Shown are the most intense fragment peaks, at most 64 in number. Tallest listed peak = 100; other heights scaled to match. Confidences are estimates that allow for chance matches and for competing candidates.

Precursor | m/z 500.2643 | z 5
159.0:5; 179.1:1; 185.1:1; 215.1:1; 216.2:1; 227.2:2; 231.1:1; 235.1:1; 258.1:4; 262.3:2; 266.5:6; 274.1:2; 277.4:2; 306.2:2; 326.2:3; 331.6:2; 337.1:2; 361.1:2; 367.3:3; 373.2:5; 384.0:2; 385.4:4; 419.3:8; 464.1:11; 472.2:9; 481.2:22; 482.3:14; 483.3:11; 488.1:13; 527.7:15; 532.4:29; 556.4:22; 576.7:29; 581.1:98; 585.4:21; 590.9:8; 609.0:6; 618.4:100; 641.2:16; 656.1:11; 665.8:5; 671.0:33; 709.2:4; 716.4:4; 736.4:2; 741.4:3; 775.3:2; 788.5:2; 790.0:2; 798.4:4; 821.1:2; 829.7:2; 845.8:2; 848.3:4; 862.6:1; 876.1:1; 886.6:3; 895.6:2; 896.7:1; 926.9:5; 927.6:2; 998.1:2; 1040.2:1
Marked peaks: [(159.0, "b(2)"), (258.1, "b(3)"), (373.2, "b(4)"), (419.3, "y(3)"), (481.2, "y(9)++"), (532.4, "y(4)"), (618.4, "b(18)+++"), (656.1, "b(19)+++"), (926.9, "b(18)++")]
Proposed peptides:
* SAVDLPIHLHTHDTSGNGLLTYK[Label:13C(6)15N(2)]: 85%
PTMs: a heavy SILAC label on K23
Molecular formula: C104[13C]6H173N29[15N]2O35
Calculated monoisotopic mass: 2496.2852 Da
Explained intensity: 32%
Measured neutral mass: 2496.285 Da

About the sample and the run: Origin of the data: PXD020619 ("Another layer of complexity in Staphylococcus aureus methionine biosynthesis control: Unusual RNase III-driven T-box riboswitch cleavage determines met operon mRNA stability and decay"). Origin (species): Staphylococcus aureus subsp. aureus str. Newman. Experimental condition: strain: Newman; material: cells; medium: chemically defined medium without methionine; treatment: methionine addition after methionine deprivation; dose: 10 mM methionine. Enzyme used for proteolysis: trypsin. Fragment m/z values are accurate only to about 0.5.